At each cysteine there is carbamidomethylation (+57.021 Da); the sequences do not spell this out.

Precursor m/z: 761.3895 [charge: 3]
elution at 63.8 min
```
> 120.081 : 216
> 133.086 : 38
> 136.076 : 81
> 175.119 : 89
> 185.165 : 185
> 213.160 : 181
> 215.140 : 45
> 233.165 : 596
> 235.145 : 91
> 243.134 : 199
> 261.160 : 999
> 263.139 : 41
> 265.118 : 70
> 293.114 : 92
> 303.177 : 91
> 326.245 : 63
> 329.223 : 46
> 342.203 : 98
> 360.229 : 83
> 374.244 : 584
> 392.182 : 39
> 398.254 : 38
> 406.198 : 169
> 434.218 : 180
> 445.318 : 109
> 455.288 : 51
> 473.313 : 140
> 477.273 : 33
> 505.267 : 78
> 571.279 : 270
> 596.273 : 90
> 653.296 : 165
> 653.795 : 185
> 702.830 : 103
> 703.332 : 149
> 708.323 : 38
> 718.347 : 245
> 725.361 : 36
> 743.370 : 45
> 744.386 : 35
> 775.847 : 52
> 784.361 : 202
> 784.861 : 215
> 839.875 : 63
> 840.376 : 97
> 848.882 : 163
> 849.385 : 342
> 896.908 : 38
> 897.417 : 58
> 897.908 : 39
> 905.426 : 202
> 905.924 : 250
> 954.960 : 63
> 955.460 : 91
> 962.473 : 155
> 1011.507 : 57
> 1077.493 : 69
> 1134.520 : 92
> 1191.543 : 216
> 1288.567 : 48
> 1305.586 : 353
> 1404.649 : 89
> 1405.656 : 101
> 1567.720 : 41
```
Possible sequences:
1. LFLVIEYVNGGDLMFHMQR | confident
Modifications: none | Mass error: +3.5 ppm | Matched intensity: 96% | From protein: Protein kinase C zeta type (PRKCZ, Q05513) | Location: 326-344 | Organism: Homo sapiens | Measured neutral mass: 2281.147 Da | Order taken from the database: L1-F2
Fragment ions: imm F 120.081 | imm Y 136.076 | y1 175.119 | internal-LV-28 185.165 | internal-LV 213.160 | internal-IE-28 215.140 | a2 233.165 | internal-YV-28 235.145 | internal-IE 243.134 | b2 261.160 | internal-YV 263.139 | internal-EY-28 265.118 | internal-EY 293.114 | y2 303.177 | internal-LVI 326.245 | internal-VIE 342.203 | internal-FLV 360.229 | b3 374.244 | internal-EYV 392.182 | internal-IEY 406.198 | y3 434.218 | a4 445.318 | internal-LVIE 455.288 | b4 473.313 | internal-VIEY 505.267 | y4 571.279 | y10^2 596.273 | y11^2 653.296 | y11^2 M+1 653.795 | y12^2 702.830 | y12^2 M+1 703.332 | y5 718.347 | y13-17^2 775.847 | y13^2 784.361 | y13^2 M+1 784.861 | y14-18^2 839.875 | y14-17^2 840.376 | y14^2 848.882 | y6 849.385 | y15-17^2 896.908 | y15-17^2 M+1 897.417 | y15^2 905.426 | y15^2 M+1 905.924 | y16^2 954.960 | y16^2 M+1 955.460 | y7 962.473 | y17^2 1011.507 | y8 1077.493 | y9 1134.520 | y10 1191.543 | y11-17 1288.567 | y11 1305.586 | y12 1404.649 | y12 M+1 1405.656 | y13 1567.720

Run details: Source species: Homo sapiens. The digesting enzyme was trypsin. Fragmentation technique: HCD.